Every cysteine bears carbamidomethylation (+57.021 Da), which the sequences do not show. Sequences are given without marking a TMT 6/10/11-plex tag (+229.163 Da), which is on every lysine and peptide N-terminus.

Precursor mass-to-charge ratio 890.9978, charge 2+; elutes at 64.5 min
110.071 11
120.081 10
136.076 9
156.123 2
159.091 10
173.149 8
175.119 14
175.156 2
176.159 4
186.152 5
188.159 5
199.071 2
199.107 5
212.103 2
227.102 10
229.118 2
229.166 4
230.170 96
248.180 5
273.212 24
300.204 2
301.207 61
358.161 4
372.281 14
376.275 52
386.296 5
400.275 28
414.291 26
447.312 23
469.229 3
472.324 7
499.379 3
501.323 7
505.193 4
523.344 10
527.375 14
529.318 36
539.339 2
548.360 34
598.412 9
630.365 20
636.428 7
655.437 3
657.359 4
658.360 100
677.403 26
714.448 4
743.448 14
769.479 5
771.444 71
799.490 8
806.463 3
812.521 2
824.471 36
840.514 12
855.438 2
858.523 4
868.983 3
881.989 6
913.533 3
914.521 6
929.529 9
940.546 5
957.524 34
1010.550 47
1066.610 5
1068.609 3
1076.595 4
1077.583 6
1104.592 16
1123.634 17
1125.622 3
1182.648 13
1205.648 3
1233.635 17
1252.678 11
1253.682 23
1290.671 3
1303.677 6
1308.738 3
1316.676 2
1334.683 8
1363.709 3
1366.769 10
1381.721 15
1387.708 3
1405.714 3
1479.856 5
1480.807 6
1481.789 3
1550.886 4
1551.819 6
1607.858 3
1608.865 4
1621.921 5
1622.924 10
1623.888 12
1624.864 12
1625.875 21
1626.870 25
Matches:
1. AVEEIWFETAK (prob. 99%)
Formula: C78[13C]8H131N15[15N]2O23 | Monoisotopic mass: 1779.9813 Da | Order taken from the database: none
Ion assignments:
- immonium F, 120.08
- immonium W, 159.09
- internal VE, 229.12
- intact tag, 230.17
- a(1), 273.21
- b(1), 301.21
- internal VEE, 358.16
- a(2), 372.28
- y(1), 376.28
- b(2), 400.28
- y(2), 447.31
- a(3), 501.32
- b(3), 529.32
- y(3), 548.36
- a(4), 630.37
- b(4), 658.36
- y(4), 677.40
- a(5), 743.45
- b(5), 771.44
- y(5)-H2O, 806.46
- y(5), 824.47
- precursor-H2O^2, 881.99
- a(6), 929.53
- b(6), 957.52
- y(6), 1010.55
- a(7), 1076.60
- b(7), 1104.59
- y(7), 1123.63
- b(8), 1233.64
- y(8), 1252.68
- b(9)-H2O, 1316.68
- b(9), 1334.68
- y(9)-H2O, 1363.71
- y(9), 1381.72
- b(10)-H2O, 1387.71
- b(10), 1405.71

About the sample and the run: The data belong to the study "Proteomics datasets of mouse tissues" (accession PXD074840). The specimen is from Mus musculus. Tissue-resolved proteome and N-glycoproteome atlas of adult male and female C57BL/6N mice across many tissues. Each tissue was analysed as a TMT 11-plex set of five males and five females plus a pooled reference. Enzyme: trypsin. Fragmentation: HCD; instrument: Orbitrap Exploris 240.